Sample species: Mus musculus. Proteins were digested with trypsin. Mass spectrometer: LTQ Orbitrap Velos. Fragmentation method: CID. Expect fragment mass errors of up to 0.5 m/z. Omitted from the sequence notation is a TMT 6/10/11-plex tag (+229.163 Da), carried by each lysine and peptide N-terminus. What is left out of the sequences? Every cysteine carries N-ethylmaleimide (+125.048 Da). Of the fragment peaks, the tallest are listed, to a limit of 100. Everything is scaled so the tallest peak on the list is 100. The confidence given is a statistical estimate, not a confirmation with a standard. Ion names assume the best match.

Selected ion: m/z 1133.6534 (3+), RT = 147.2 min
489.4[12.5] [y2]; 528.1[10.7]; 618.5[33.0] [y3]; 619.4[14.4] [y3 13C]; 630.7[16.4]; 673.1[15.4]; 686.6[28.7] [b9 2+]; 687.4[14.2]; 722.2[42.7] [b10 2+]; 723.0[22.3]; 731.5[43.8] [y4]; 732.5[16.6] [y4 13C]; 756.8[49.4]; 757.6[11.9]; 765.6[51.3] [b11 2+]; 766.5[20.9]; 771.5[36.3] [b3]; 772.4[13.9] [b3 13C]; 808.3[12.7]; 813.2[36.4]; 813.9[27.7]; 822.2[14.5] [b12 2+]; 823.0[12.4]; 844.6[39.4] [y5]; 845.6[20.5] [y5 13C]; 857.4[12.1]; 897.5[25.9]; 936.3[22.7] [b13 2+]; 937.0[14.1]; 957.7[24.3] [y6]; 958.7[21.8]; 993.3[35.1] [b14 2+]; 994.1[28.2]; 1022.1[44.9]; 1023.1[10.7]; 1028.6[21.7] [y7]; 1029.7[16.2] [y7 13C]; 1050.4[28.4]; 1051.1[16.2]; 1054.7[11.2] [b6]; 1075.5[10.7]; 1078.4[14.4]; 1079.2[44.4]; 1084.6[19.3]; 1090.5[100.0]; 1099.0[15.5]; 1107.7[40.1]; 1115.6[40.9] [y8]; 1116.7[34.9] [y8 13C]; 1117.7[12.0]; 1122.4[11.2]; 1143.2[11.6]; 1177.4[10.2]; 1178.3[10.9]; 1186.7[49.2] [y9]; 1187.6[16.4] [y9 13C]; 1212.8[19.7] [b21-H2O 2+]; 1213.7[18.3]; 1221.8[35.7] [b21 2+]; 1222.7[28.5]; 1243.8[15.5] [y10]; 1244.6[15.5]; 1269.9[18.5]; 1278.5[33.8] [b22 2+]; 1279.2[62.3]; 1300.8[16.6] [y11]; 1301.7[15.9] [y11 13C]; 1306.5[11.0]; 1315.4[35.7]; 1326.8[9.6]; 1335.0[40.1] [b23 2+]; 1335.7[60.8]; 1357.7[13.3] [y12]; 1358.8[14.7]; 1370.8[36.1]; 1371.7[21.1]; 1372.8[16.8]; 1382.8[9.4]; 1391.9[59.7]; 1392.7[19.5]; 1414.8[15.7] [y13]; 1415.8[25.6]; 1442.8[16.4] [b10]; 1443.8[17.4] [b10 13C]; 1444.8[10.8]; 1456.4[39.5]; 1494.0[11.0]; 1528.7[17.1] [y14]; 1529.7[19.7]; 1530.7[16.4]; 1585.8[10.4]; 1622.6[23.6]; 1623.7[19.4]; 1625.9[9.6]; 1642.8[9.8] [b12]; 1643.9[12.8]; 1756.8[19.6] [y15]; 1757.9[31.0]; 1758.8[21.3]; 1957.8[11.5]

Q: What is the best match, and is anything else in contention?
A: ALKPGEFGLASICNGGGGASALLIEKL - high

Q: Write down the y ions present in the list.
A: y2, y3, y4, y5, y6, y7, y8, y9, y10, y11, y12, y13, y14 and y15.